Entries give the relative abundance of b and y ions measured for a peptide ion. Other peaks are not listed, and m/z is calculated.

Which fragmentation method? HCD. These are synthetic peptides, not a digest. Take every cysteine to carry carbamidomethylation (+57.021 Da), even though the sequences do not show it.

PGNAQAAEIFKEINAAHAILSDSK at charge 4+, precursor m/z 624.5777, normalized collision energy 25
    {147.113, 53} [y1]
    {155.081, 85} [b2]
    {234.145, 860} [y2]
    {269.124, 73} [b3]
    {340.162, 77} [b4]
    {435.738, 126} [y8^2]
    {468.220, 42} [b5]
    {499.607, 24} [y14^3]
    {539.257, 25} [b6]
    {548.630, 42} [y15^3]
    {549.288, 80} [y5]
    {563.796, 35} [y11^2]
    {564.296, 20} [b11^2]
    {586.325, 84} [y16^3]
    {588.301, 235} [b17^3]
    {610.294, 113} [b7]
    {611.980, 264} [b18^3]
    {628.817, 32} [b12^2]
    {629.339, 54} [y17^3]
    {649.674, 140} [b19^3]
    {653.018, 47} [y18^3]
    {662.372, 120} [y6]
    {676.697, 84} [y19^3]
    {684.859, 109} [y13^2]
    {685.359, 104} [b13^2]
    {687.369, 111} [b20^3]
    {716.380, 22} [b21^3]
    {719.383, 100} [y20^3]
    {733.409, 173} [y7]
    {739.337, 103} [b8]
    {742.381, 32} [b14^2]
    {743.062, 82} [y21^3]
    {748.907, 89} [y14^2]
    {754.722, 1000} [b22^3]
    {777.899, 27} [b15^2]
    {781.076, 112} [y22^3]
    {783.733, 21} [b23^3]
    {800.084, 206} [y23^3]
    {813.418, 69} [b16^2]
    {822.441, 97} [y15^2]
    {852.421, 54} [b9]
    {870.468, 47} [y8]
    {878.983, 26} [y16^2]
    {881.947, 24} [b17^2]
    {917.466, 22} [b18^2]
    {943.505, 28} [y17^2]
    {999.489, 36} [b10]

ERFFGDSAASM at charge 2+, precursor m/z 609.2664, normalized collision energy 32
    {150.058, 827} [y1]
    {237.090, 1000} [y2]
    {286.151, 58} [b2]
    {308.127, 41} [y3]
    {376.672, 8} [b6^2]
    {379.165, 9} [y4]
    {420.188, 83} [b7^2]
    {455.706, 62} [b8^2]
    {491.225, 20} [b9^2]
    {534.741, 28} [b10^2]
    {580.288, 66} [b4]
    {637.309, 46} [b5]
    {752.336, 554} [b6]
    {839.368, 413} [b7]
    {910.405, 896} [b8]
    {981.442, 888} [b9]
    {1068.474, 224} [b10]

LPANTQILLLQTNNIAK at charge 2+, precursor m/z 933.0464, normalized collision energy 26
    {147.113, 88} [y1]
    {211.144, 152} [b2]
    {218.150, 286} [y2]
    {282.181, 128} [b3]
    {331.234, 93} [y3]
    {396.224, 249} [b4]
    {445.277, 85} [y4]
    {497.272, 191} [b5]
    {559.320, 137} [y5]
    {625.330, 431} [b6]
    {660.367, 347} [y6]
    {738.414, 555} [b7]
    {788.426, 631} [y7]
    {827.978, 21} [y15^2]
    {851.499, 433} [b8]
    {876.504, 739} [y16^2]
    {901.510, 830} [y8]
    {964.583, 434} [b9]
    {1014.594, 726} [y9]
    {1077.667, 247} [b10]
    {1127.678, 1000} [y10]
    {1205.725, 112} [b11]
    {1240.762, 468} [y11]
    {1306.773, 31} [b12]
    {1368.821, 326} [y12]
    {1420.816, 26} [b13]
    {1469.869, 203} [y13]
    {1534.859, 38} [b14]
    {1583.911, 136} [y14]
    {1647.943, 80} [b15]
    {1654.949, 170} [y15]
    {1718.980, 32} [b16]
    {1752.001, 18} [y16]

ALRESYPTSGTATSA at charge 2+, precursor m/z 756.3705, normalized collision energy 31
    {177.087, 423} [y2]
    {185.128, 21} [b2]
    {278.135, 214} [y3]
    {341.230, 67} [b3]
    {349.172, 36} [y4]
    {450.219, 19} [y5]
    {470.272, 50} [b4]
    {503.254, 26} [b9^2]
    {507.241, 32} [y6]
    {531.764, 51} [b10^2]
    {557.304, 140} [b5]
    {582.288, 126} [b11^2]
    {594.273, 46} [y7]
    {617.807, 90} [b12^2]
    {668.331, 146} [b13^2]
    {711.847, 25} [b14^2]
    {720.367, 1000} [b6]
    {792.373, 268} [y9]
    {817.420, 51} [b7]
    {918.468, 175} [b8]
    {955.437, 27} [y10]
    {1005.500, 138} [b9]
    {1062.521, 138} [b10]
    {1163.569, 193} [b11]
    {1234.606, 413} [b12]
    {1327.612, 28} [y13]
    {1335.654, 127} [b13]

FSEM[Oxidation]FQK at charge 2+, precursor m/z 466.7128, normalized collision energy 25
    {147.113, 136} [y1]
    {235.108, 253} [b2]
    {275.171, 40} [y2]
    {349.663, 20} [y5^2]
    {364.150, 21} [b3]
    {393.179, 58} [y6^2]
    {422.240, 89} [y3]
    {511.186, 51} [b4]
    {569.275, 164} [y4]
    {658.254, 22} [b5]
    {698.318, 625} [y5]
    {785.350, 1000} [y6]

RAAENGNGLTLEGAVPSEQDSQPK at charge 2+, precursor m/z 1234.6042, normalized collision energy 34
    {147.113, 164} [y1]
    {244.166, 1000} [y2]
    {428.225, 196} [b4]
    {459.256, 250} [y4]
    {574.283, 107} [y5]
    {702.342, 117} [y6]
    {713.333, 97} [b7]
    {883.438, 104} [b9]
    {918.416, 112} [y8]
    {984.486, 91} [b10]
    {1015.469, 742} [y9]
    {1097.570, 92} [b11]
    {1114.537, 101} [y10]
    {1185.575, 80} [y11]
    {1226.612, 476} [b12]
    {1242.596, 97} [y12]
    {1283.634, 101} [b13]
    {1354.671, 242} [b14]
    {1453.739, 765} [b15]

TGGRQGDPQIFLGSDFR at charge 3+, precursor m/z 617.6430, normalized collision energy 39
    {159.076, 37} [b2]
    {175.119, 195} [y1]
    {219.111, 17} [y3^2]
    {322.187, 619} [y2]
    {336.657, 76} [b7^2]
    {372.199, 41} [b4]
    {385.183, 14} [b8^2]
    {437.214, 17} [y3]
    {449.212, 109} [b9^2]
    {500.258, 17} [b5]
    {505.754, 32} [b10^2]
    {524.246, 40} [y4]
    {557.279, 25} [b6]
    {581.268, 462} [y5]
    {672.306, 1000} [b7]
    {694.352, 307} [y6]
    {740.365, 17} [y13^2]
    {769.359, 75} [b8]
    {841.420, 399} [y7]
    {897.417, 320} [b9]
    {954.504, 119} [y8]
    {1010.501, 50} [b10]
    {1157.570, 15} [b11]